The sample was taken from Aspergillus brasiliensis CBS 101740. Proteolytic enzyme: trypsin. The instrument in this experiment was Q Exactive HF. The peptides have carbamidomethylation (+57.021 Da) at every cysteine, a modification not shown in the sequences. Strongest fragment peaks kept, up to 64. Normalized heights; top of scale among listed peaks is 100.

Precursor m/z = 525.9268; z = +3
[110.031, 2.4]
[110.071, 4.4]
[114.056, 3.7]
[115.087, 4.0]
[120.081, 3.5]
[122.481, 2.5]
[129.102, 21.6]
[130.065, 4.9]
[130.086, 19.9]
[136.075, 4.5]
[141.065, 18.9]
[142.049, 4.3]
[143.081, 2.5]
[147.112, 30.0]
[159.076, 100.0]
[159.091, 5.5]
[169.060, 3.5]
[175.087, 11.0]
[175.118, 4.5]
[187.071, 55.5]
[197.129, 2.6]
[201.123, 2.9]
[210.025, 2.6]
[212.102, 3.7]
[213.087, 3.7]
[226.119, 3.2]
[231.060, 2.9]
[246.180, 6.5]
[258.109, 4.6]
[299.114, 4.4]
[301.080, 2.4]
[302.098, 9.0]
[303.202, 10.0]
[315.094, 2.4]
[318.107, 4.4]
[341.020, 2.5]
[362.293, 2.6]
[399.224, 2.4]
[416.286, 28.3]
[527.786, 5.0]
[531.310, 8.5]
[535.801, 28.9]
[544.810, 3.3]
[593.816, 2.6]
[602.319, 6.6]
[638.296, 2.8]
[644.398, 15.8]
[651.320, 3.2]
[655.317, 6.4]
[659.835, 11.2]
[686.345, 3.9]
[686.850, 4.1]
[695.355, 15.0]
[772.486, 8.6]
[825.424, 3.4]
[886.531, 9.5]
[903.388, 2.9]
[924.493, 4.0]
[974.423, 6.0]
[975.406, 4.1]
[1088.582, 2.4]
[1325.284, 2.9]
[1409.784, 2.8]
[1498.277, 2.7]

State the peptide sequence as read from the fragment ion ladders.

From precursor m/z 525.9268 and charge 3+, the neutral mass comes to 1574.759 Da.

y ions read from the C-terminal end; the starting point is water plus a proton (19.018):
y1 147.112: +128.094 = K
y2 246.180: +99.068 = V
y3 303.202: +57.022 = G
y4 416.286: +113.084 = L/I
y5 531.310: +115.024 = D
y6 644.398: +113.088 = L/I
y7 772.486: +128.088 = K
y8 886.531: +114.045 = N
The whole peptide (MH+) lies 689.23 above the last y ion, matching a gap of unknown composition

b-ion series, N-terminus onward, starting at 1.007 (a proton):
b? 187.071: +186.064 = a gap (could be W, or A + D, or E + G, in either order)
b? 258.109: +71.038 = A

From b 258.109, y 886.531 and the neutral mass: 432.13 = a gap of unknown composition

Reading, N- to C-terminus: {186.064}A{432.13}NKLDLGVK (unresolved stretches are given as masses). Mass does not tell L from I, so L stands for either.

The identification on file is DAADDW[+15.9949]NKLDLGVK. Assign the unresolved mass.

186.064 Da is DA, whose residues add up to 186.064.
432.13 Da is DDW[+15.9949], whose residues add up to 432.128.
Its calculated mass is 1574.758 Da, and the precursor gives 1574.759.

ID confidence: probable
Peak annotations: 147.112 (y(1)), 246.180 (y(2)), 303.202 (y(3)), 416.286 (y(4)), 531.310 (y(5)), 644.398 (y(6)), 772.486 (y(7)), 886.531 (y(8)), 544.810 (y(9)++), 602.319 (y(10)++), 659.835 (y(11)++), 695.355 (y(12)++), 187.071 (b(2)), 258.109 (b(3)), 129.102 (y(1)-H2O), 130.086 (y(1)-NH3), 535.801 (y(9)-H2O++), 593.816 (y(10)-NH3++), 651.320 (y(11)-NH3++), 686.345 (y(12)-H2O++), 686.850 (y(12)-NH3++), 169.060 (b(2)-H2O), 159.076 (a(2)), 115.087 (int AA-CO), 143.081 (int AA), 231.060 (int DD), 302.098 (int ADD), 318.107 (int DW[+15.9949]), 399.224 (int LDLG), 159.091 (immonium W)